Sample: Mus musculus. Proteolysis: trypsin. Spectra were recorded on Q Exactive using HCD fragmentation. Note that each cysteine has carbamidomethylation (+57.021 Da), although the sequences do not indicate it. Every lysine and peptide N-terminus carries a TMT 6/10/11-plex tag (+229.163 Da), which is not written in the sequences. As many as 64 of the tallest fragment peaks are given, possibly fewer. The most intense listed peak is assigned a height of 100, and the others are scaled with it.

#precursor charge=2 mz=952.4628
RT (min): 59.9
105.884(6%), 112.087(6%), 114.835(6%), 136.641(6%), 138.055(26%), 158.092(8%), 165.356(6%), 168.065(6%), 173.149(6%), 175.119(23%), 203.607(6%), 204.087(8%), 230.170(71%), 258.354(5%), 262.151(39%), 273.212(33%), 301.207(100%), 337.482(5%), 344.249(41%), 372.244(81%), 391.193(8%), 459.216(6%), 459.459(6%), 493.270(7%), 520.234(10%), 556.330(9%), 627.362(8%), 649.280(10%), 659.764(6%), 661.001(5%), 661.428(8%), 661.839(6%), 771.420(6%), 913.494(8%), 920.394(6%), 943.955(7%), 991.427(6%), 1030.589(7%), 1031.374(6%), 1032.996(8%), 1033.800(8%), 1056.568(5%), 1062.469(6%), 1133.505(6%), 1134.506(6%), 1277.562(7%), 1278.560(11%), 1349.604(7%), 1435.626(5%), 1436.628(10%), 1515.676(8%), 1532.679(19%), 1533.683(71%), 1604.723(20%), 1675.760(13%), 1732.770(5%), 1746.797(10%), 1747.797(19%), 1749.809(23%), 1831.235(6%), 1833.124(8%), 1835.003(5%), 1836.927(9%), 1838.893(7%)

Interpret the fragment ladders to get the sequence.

The precursor at m/z 952.4628 with charge 2+ has a neutral mass of 1902.911 Da.

y ions: C-terminus first, starting mass water plus a proton (19.018):
y1 175.119: +156.101 = R
y2 262.151: +87.032 = S
y3 391.193: +129.042 = E
y4 520.234: +129.041 = E
y5 649.280: +129.046 = E
y? 920.394: +271.114 = a gap that could be D + R
y? 991.427: +71.033 = A
y? 1062.469: +71.042 = A
y? 1133.505: +71.036 = A
y? 1277.562: +144.057 = a gap that could be G + S
y? 1435.626: +158.064 = a gap that could be A + S, or G + T
y? 1532.679: +97.053 = P
Remainder from the last y ion to MH+: 371.24 = possibly A + A, after taking off the terminal +229.16

b ladder as read from the N-terminus, with a proton (1.007) as the base:
b1 301.207: +300.200 = A with the terminal +229.16
b2 372.244: +71.037 = A
b4 556.330: +184.086 = a gap that could be P + S
b5 627.362: +71.032 = A
b7 771.420: +144.058 = a gap that could be G + S
b9 913.494: +142.074 = possibly A + A

Across the two ladders, b 556.330 to the complement of y 1435.626: 87.03 = S

These steps get as far as AAPSA<144.058>AAA<271.114>EEESR, leaving the gaps open.

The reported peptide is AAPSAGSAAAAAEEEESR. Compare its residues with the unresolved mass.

The gap of 144.058 is GS, calculated 144.053.
The gap of 271.114 is AAE, calculated 271.117.
The whole peptide comes to 1902.912 Da, against 1902.911 measured.

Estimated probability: 0.99
Peak annotations:
- b1, 301.207
- b2, 372.244
- tag ion, 230.170
- a2, 344.249
- y2, 262.151
- a1, 273.212
- y1, 175.119
- y16, 1532.679
- y13 M+1, 1278.560
- y4, 520.234
- y5, 649.280
- b4, 556.330
- y3, 391.193
- b5, 627.362
- b9, 913.494
- y1-NH3, 158.092
- p-NH3(2+), 943.955
- y13, 1277.562
- y8, 920.394
- y11 M+1, 1134.506
- y10, 1062.469
- y9, 991.427
- b7, 771.420
- Imm-R-NH3, 112.087
- y11, 1133.505
- y15, 1435.626